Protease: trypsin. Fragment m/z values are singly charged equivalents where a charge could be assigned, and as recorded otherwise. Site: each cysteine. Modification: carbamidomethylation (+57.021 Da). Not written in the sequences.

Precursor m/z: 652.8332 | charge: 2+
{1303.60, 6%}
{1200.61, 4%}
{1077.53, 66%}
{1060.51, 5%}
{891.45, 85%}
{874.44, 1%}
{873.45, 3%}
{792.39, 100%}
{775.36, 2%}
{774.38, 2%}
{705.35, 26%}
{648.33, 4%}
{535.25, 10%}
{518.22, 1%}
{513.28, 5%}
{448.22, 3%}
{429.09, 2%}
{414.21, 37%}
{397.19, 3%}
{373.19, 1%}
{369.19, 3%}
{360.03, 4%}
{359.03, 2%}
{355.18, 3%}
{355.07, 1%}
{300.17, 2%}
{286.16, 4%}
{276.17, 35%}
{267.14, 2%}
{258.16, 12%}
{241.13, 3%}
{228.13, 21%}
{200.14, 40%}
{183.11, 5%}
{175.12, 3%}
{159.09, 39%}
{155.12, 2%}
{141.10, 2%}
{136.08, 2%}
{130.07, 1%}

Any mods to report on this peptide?
No, none.

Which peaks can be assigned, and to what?
mz,ion
159.09,imm(W)
175.12,y1
200.14,a2
228.13,b2
258.16,WV-CO internal
276.17,y2
286.16,WV internal
300.17,LW internal
373.19,y3-H2O
397.19,b3-NH3
414.21,b3
448.22,y4
513.28,b4
518.22,y5-NH3
535.25,y5
648.33,y6
705.35,y7
775.36,y8-NH3
792.39,y8
873.45,y9-H2O
891.45,y9
1060.51,y10-NH3
1077.53,y10

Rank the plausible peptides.
  NLWVSGLSGDTR, probability 99%

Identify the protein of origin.
Scaffold attachment factor B1 isoform X1 (LOC118278276, A0A9R0DHD2, Spodoptera frugiperda), residues 274 to 285; it is shared, with other genes numbering 2.

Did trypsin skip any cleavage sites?
Zero.

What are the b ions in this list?
b2, b3 and b4.

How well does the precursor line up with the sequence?
That is an error of -0.2 ppm, since the calculated m/z is 652.8333.